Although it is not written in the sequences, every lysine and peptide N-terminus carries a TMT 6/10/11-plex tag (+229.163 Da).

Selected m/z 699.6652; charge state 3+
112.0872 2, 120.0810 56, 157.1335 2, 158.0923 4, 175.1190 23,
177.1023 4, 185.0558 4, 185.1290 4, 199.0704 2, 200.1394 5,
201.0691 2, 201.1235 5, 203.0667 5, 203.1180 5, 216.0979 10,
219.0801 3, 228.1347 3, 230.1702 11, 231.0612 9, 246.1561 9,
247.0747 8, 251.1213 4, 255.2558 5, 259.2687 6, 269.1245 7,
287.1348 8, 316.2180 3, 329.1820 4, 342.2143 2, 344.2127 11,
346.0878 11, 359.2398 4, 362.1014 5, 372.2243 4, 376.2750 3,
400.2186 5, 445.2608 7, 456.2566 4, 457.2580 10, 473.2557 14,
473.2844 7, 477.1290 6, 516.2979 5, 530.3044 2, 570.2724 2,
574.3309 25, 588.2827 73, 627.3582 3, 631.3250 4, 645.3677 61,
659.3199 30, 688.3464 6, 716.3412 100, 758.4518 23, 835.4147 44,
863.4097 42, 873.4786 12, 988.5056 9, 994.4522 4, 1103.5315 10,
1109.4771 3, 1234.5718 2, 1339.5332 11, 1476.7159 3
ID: NEDAGFMDDDIATNIAR
Match confidence: secure, 99%
Formula: C84[13C]4H138N23[15N]O33S; Monoisotopic mass: 2095.9683 Da; Error: +2.6 ppm; Bond coverage: 16 of 16; Species: Pisum sativum; Order not fixed by the main ion series: none
Fragment annotation: 175.1190 -> y1, 246.1561 -> y2, 359.2398 -> y3, 473.2844 -> y4, 574.3309 -> y5, 645.3677 -> y6, 758.4518 -> y7, 873.4786 -> y8, 988.5056 -> y9, 1103.5315 -> y10, 1234.5718 -> y11, 344.2127 -> b1, 473.2557 -> b2, 588.2827 -> b3, 659.3199 -> b4, 716.3412 -> b5, 863.4097 -> b6, 994.4522 -> b7, 1109.4771 -> b8, 1339.5332 -> b10, 158.0923 -> y1-NH3, 342.2143 -> y3-NH3, 456.2566 -> y4-NH3, 627.3582 -> y6-H2O, 570.2724 -> b3-H2O, 316.2180 -> a1, 445.2608 -> a2, 631.3250 -> a4, 688.3464 -> a5, 835.4147 -> a6, 157.1335 -> internal-IA-CO, 185.1290 -> internal-IA, 200.1394 -> internal-NI-CO, 203.0667 -> internal-DD-CO, 216.0979 -> internal-TN, 219.0801 -> internal-MD-CO, 228.1347 -> internal-NI, 231.0612 -> internal-DD, 247.0747 -> internal-MD, 269.1245 -> internal-ATN-H2O, 287.1348 -> internal-ATN, 329.1820 -> internal-TNI, 346.0878 -> internal-DDD, 362.1014 -> internal-MDD, 400.2186 -> internal-IATN, 477.1290 -> internal-MDDD, 112.0872 -> imm. R-NH3, 120.0810 -> imm. F, 230.1702 -> cleaved tag

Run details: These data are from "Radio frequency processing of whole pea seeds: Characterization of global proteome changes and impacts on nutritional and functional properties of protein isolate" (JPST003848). Sample origin: Lathyrus oleraceus subsp. oleraceus. Sample details: material: seed protein isolate. The proteins had been digested by trypsin. These spectra were measured on Q Exactive.